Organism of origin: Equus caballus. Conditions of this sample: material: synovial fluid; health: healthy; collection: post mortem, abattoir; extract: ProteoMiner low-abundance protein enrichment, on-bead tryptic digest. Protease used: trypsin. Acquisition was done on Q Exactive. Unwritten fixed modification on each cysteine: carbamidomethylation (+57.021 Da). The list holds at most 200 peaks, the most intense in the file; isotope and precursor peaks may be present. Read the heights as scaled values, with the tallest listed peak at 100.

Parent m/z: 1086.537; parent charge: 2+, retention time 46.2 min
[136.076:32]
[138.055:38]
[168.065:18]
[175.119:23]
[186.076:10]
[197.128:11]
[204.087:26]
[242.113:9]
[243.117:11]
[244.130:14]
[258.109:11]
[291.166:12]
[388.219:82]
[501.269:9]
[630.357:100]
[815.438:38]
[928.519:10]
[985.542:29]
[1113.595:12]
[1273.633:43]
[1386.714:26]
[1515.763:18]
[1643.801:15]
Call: LGDSGVQELCQGLGQPGSTLR (prob. 99%)
Theoretical neutral mass: 2171.0641 Da
Protein: Ribonuclease inhibitor (RNH1, A0A3Q2GW51)
Taxon: Equus caballus
Observed mass: 2171.059 Da
Order taken from the database: L1-Q7, G14-Q15, P16-L20
Peak identities:
175.119  y1
242.113  PGS internal
244.130  SGV internal
258.109  QE internal
630.357  y6
815.438  y8
928.519  y9
985.542  y10
1113.595  y11
1273.633  y12
1386.714  y13
1515.763  y14